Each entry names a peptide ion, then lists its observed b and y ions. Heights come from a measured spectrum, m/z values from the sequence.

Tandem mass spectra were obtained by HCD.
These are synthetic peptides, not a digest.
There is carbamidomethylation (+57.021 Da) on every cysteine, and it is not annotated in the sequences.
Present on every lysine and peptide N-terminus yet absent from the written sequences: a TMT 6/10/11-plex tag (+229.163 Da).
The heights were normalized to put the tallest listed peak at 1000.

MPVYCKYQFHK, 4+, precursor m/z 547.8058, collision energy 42
    257.171, 330 (y2++)
    330.705, 40 (y3++)
    361.211, 900 (b1)
    376.276, 1000 (y1)
    458.263, 140 (b2)
    513.335, 600 (y2)
    557.332, 600 (b3)
    619.346, 430 (b6++)
    660.403, 290 (y3)
    700.877, 100 (b7++)
    720.395, 140 (b4)
    734.910, 50 (y7++)
    764.906, 130 (b8++)
    788.462, 50 (y4)
    816.442, 110 (y8++)
    880.426, 30 (b5)
    951.525, 30 (y5)

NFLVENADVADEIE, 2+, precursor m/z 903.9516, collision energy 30
    148.060, 100 (y1)
    261.145, 320 (y2)
    344.213, 60 (b1)
    491.282, 130 (b2)
    604.366, 470 (b3)
    703.434, 1000 (b4)
    832.477, 450 (b5)
    946.520, 200 (b6)
    1017.557, 210 (b7)
    1132.584, 740 (b8)
    1231.652, 250 (b9)
    1302.689, 110 (b10)
    1417.716, 70 (b11)
    1546.759, 70 (b12)

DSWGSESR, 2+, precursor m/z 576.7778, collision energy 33
    175.119, 230 (y1)
    262.151, 1000 (y2)
    345.197, 270 (b1)
    432.229, 90 (b2)
    478.226, 10 (y4)
    535.247, 60 (y5)
    618.308, 80 (b3)
    675.330, 80 (b4)
    721.326, 40 (y6)
    762.362, 90 (b5)
    808.358, 140 (y7)
    891.405, 250 (b6)
    978.437, 50 (b7)